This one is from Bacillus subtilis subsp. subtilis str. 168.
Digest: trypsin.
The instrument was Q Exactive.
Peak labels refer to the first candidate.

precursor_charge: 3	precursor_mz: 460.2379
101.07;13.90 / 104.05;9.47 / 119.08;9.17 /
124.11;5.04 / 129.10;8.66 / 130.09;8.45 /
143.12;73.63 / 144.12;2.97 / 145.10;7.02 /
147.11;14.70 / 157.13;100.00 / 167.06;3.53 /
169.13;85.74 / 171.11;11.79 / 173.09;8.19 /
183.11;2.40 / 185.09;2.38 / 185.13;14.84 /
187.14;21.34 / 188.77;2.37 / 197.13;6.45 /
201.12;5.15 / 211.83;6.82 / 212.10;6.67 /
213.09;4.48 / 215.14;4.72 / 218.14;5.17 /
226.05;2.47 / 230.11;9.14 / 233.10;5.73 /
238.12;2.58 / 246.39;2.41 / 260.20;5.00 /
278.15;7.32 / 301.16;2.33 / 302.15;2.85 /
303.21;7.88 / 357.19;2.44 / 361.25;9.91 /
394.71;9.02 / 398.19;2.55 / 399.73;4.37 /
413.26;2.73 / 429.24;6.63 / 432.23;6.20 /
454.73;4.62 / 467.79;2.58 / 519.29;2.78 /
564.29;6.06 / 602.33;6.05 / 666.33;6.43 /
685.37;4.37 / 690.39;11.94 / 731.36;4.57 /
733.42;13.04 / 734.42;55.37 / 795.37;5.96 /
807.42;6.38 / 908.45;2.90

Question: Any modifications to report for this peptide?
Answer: Yes, it bears oxidation on M8.

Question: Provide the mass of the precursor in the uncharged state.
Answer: Mass (neutral) 1377.692 Da, computed as (m/z − 1.00728) × 3.

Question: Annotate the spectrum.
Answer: imm Q at 101.07; imm M at 104.05; y1-H2O at 129.10; y1-NH3 at 130.09; a2 at 143.12; a2 isotope at 144.12; y1 at 147.11; b2 at 171.11; y2 at 303.21; y6²⁺ at 398.19; y7²⁺ at 454.73; y4 at 519.29; y5 at 666.33; y6 at 795.37; y7 at 908.45

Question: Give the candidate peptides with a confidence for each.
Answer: GIQTALEM(ox)TDRK
Reliability: confident

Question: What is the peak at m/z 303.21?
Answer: The peak at m/z 303.21 is the ion y2, which here means the last 2 residues (RK), charge 1+.

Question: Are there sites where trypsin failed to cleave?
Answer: Yes: after R11 (1 in all).

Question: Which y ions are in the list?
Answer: y1, y2, y4, y5, y6 and y7.

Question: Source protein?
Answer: RsbT co-antagonist protein RsbRA (rsbRA, P42409), residues 257 to 268.